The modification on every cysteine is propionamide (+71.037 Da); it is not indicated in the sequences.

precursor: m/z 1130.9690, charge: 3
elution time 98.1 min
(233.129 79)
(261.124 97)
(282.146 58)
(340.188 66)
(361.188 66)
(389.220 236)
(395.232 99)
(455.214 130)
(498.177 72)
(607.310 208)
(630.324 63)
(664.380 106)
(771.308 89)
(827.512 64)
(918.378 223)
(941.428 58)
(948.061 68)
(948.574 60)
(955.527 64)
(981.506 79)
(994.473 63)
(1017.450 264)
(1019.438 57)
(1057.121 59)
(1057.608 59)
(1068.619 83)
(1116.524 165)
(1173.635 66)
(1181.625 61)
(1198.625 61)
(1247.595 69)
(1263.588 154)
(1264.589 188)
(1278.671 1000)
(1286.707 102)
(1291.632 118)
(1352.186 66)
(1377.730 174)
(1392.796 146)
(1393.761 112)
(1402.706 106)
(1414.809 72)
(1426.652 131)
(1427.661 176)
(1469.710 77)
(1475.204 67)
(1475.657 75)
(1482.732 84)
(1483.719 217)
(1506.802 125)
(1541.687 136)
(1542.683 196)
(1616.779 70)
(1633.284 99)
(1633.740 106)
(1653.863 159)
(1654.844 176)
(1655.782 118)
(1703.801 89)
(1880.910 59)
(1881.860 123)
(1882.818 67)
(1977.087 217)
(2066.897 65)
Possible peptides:
  FAPYKPQDILLKPLLFEVPSITTDSVFVGR (prob. 90%)
PTMs: none | Chemical formula: C162H252N36O43 | Mass error: +6.3 ppm | Protein: Protein TANC1 (TANC1, Q9C0D5) | Species: Homo sapiens | Order taken from the database: F1-K5, P6-L10, P13-L15, S20-I21, T22-D24, S25-R30
Annotation: 664.380 -> y6, 981.506 -> y9, 1181.625 -> y11, 1278.671 -> y12, 1377.730 -> y13, 1506.802 -> y14, 1653.863 -> y15, 1977.087 -> y18, 1392.796 -> y25++, 1173.635 -> b10, 1286.707 -> b11, 1414.809 -> b12, 1057.121 -> b18++, 389.220 -> int PYK

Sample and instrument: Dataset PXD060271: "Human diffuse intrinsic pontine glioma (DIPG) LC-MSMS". The sample was obtained from Homo sapiens. The proteins underwent trypsin digestion. Acquired on Q Exactive HF with HCD.